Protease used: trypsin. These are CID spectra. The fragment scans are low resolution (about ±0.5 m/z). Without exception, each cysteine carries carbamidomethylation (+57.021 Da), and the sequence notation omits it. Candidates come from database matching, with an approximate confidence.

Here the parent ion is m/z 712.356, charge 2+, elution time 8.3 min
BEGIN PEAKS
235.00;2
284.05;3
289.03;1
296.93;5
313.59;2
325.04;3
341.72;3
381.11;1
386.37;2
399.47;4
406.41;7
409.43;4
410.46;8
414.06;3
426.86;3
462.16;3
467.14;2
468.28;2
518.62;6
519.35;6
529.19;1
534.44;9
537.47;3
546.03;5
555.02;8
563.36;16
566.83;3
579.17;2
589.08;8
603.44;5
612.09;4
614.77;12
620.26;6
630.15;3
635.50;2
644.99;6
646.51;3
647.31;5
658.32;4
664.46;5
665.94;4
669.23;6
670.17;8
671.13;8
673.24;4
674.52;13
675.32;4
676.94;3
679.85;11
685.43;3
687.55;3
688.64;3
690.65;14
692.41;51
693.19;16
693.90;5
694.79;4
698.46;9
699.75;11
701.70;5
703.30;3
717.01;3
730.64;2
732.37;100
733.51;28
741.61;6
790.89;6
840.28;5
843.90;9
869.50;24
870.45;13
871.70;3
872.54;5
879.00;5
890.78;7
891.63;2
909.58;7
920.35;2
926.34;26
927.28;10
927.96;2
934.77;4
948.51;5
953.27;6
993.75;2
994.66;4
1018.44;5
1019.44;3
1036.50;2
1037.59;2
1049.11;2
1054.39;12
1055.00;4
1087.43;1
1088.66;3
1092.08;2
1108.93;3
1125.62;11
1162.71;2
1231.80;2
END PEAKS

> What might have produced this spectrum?
1) GGAIAQGHPTGASGSR: high

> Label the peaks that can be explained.
m/z 406.41: y4
m/z 534.44: y6
m/z 537.47: b7-H2O
m/z 563.36: y12²⁺
m/z 674.52: b8-H2O
m/z 692.41: b8
m/z 732.37: y8
m/z 733.51: y8 iso1
m/z 869.50: y9
m/z 870.45: y9 iso1
m/z 872.54: b10-H2O
m/z 926.34: y10
m/z 927.28: y10 iso1
m/z 1018.44: b12
m/z 1019.44: b12 iso1
m/z 1037.59: y11-NH3
m/z 1054.39: y11
m/z 1088.66: b13-NH3
m/z 1125.62: y12
m/z 1162.71: b14